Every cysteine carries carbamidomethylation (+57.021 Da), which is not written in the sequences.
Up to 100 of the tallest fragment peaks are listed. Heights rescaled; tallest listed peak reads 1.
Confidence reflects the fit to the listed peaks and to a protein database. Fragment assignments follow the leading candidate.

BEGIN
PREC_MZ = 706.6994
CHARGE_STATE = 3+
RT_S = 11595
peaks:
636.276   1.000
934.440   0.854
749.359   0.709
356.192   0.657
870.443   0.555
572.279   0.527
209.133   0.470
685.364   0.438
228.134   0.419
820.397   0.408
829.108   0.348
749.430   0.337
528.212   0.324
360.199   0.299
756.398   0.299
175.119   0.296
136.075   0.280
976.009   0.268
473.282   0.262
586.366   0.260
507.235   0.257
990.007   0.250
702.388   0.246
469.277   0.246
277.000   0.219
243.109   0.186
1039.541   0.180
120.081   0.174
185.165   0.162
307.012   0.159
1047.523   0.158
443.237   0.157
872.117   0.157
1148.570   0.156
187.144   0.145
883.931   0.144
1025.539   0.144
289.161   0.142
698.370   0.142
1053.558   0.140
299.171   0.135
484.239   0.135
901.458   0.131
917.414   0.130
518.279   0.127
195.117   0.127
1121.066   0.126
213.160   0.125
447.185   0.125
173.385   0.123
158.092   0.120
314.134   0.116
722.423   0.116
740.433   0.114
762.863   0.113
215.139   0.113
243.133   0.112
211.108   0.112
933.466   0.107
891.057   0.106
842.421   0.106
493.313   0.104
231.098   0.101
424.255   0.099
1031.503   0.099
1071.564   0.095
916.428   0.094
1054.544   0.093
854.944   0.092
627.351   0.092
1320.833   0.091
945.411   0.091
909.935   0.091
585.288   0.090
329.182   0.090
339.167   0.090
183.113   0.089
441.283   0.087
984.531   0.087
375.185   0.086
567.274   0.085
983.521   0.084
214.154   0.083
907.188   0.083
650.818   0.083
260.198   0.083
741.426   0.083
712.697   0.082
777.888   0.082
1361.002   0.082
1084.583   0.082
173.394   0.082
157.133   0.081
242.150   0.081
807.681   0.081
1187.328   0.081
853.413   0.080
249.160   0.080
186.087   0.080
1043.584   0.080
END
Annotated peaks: {"175.119": "y1 +R", "289.161": "y2 +N", "360.199": "y3 +A", "507.235": "y4 +M(+15.99)", "636.276": "y5 +E", "749.359": "y6 +I", "375.185": "y6++", "820.397": "y7 +A", "934.440": "y8 +N", "1047.523": "y9 +L", "1148.570": "y10 +T", "228.134": "b2 +LN", "356.192": "b3 +Q", "469.277": "b4 +I", "627.351": "b6 +GT", "740.433": "b7 +L", "1071.564": "b10 +TET", "158.092": "y1-NH3", "443.237": "y4-CH4SO", "572.279": "y5-CH4SO", "685.364": "y6-CH4SO", "756.398": "y7-CH4SO", "870.443": "y8-CH4SO", "916.428": "y8-H2O", "917.414": "y8-NH3", "983.521": "y9-CH4SO", "211.108": "b2-NH3", "339.167": "b3-NH3", "722.423": "b7-H2O", "1053.558": "b10-H2O", "1054.544": "b10-NH3", "441.283": "a4", "299.171": "int(QIG)", "329.182": "int(TLN)", "984.531": "y9-CH4SO 13C"}
Putative IDs:
#1 LNQIGTLTETLNAIEM(+15.99)ANR	0.99
Mods: oxidation on M16
Chemical formula: C88H152N26O32S
Calculated mass: 2117.0787 Da
Precursor mass error: -1.1 ppm
Cleavages seen: 15 of 18
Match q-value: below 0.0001
Measured neutral mass: 2117.076 Da
Order taken from the database: L1-N2, G5-T6, T8-E9

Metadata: Sample details: organism: human gut microbiota; material: fecal microbes (stool). The enzyme used for digestion was trypsin. Instrument: Orbitrap Fusion (fragmentation by HCD).